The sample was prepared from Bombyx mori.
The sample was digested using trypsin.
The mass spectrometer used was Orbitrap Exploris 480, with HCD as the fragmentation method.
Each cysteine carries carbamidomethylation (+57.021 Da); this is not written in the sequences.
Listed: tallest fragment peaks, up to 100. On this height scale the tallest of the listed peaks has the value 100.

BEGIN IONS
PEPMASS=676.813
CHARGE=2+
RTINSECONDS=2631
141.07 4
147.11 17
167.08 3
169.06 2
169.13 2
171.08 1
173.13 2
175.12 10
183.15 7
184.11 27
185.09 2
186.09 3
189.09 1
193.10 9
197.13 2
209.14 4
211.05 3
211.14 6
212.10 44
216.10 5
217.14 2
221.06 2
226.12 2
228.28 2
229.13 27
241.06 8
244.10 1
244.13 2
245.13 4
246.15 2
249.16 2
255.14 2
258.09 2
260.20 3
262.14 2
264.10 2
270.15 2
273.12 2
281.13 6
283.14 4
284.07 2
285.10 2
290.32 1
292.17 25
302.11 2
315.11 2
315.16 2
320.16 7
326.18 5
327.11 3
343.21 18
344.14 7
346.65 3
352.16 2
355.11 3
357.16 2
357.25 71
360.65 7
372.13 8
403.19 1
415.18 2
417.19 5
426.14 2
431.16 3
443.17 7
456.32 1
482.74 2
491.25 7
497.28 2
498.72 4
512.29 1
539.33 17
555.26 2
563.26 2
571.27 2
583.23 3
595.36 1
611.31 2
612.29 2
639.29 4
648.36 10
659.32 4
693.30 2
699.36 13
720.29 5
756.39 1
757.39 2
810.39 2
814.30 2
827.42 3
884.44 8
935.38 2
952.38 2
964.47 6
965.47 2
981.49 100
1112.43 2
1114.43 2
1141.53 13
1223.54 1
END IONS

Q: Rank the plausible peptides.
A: [+26.0157]-NACPGQCPVPAR
How sure: 85%
Could also be: none close

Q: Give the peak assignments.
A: 141.07 (b(1)), 169.13 (int. PV-28), 175.12 (y(1)), 184.11 (a(2)), 186.09 (int. GQ), 197.13 (int. PV), 212.10 (b(2)), 229.13 (y(2)-17), 246.15 (y(2)), 258.09 (int. CP), 283.14 (int. PGQ), 315.11 (int. CPG), 326.18 (y(3)-17), 343.21 (y(3)), 344.14 (a(3)), 355.11 (b(3)-17), 357.16 (int. CPV), 372.13 (b(3)), 443.17 (int. CPGQ), 482.74 (y(9)-17^2+), 491.25 (y(9)^2+), 539.33 (y(5)), 571.27 (y(10)^2+), 639.29 (int. PGQCPV), 699.36 (y(6)), 810.39 (y(7)-17), 814.30 (b(7)), 827.42 (y(7)), 884.44 (y(8)), 964.47 (y(9)-17), 981.49 (y(9)), 1141.53 (y(10))

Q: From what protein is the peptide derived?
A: EGF-like domain-containing protein (A0A8R2QUI5), residues 337 to 348; number of other genes with the same peptide: 4.